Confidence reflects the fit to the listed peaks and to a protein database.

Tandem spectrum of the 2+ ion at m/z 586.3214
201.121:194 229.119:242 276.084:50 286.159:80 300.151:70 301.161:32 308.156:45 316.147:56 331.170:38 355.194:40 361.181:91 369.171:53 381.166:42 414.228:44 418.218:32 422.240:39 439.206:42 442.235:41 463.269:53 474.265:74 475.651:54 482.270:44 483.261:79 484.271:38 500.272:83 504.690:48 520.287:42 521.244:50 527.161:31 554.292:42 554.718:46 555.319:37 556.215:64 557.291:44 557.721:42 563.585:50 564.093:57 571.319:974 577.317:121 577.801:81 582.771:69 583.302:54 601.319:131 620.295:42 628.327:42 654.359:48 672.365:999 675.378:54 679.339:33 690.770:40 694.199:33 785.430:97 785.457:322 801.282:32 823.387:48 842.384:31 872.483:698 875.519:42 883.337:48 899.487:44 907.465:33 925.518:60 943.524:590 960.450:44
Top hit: DIASLTPIEGR (prob. 99%)
Mods: none
Precursor error: +3.2 ppm
Precursor neutral mass: 1170.628 Da
Residues the ladder does not order: D1-I2, E9-R11
Matched peaks: 361.18 is y3; 474.27 is y4; 571.32 is y5; 286.16 is y5^2+; 672.37 is y6; 785.46 is y7; 872.48 is y8; 943.52 is y9; 229.12 is b2; 300.15 is b3; 500.27 is b5; 601.32 is b6; 554.29 is y5-NH3; 654.36 is y6-H2O; 925.52 is y9-H2O; 520.29 is y10-NH3^2+; 369.17 is b4-H2O; 482.27 is b5-H2O; 583.30 is b6-H2O; 201.12 is a2; 577.32 is precursor-H2O^2+; 577.80 is precursor-NH3^2+

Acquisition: Taxon: Flavobacterium johnsoniae. Conditions of this sample: medium: CYE medium. The digesting enzyme was trypsin. Instrument | timsTOF Pro.